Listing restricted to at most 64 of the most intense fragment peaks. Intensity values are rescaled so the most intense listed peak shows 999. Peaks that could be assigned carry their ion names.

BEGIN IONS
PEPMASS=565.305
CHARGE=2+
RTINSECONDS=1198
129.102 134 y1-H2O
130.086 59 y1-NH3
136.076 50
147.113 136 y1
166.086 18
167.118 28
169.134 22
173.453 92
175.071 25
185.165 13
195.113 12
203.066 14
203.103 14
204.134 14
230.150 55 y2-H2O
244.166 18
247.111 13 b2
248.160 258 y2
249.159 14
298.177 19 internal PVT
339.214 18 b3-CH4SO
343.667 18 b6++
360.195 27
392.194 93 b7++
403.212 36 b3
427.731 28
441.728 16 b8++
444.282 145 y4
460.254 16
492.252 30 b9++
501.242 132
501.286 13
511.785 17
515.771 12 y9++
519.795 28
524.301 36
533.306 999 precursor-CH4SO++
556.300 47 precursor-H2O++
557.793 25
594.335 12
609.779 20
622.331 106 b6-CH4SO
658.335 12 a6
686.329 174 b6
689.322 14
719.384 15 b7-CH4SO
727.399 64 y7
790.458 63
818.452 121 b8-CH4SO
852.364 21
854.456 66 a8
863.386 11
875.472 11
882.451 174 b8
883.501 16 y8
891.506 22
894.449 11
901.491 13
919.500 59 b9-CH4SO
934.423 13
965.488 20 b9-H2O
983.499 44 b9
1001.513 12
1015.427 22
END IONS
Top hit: VM(ox)RPGEPVTK
P(correct): 99%
Modifications: oxidation on M2
Formula: C48H84N14O15S
Calculated mass: 1128.5961 Da
From protein: DNA-directed RNA polymerase subunit beta (rpoB, A0AA86AJL6)
Observed mass: 1128.595 Da
Residues the ladder does not order: P4-E6

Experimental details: Species in the dataset: Sulfurospirillum multivorans and Sulfurospirillum cavolei NBRC 109482. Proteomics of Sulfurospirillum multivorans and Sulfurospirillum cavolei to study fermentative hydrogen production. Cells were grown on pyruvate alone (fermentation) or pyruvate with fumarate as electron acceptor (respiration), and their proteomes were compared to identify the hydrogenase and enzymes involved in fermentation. Experimental condition: material: cells; extract: crude extract, short SDS gel cleanup. Proteolytic enzyme: trypsin. Acquisition details: instrument Orbitrap Fusion, fragmentation HCD.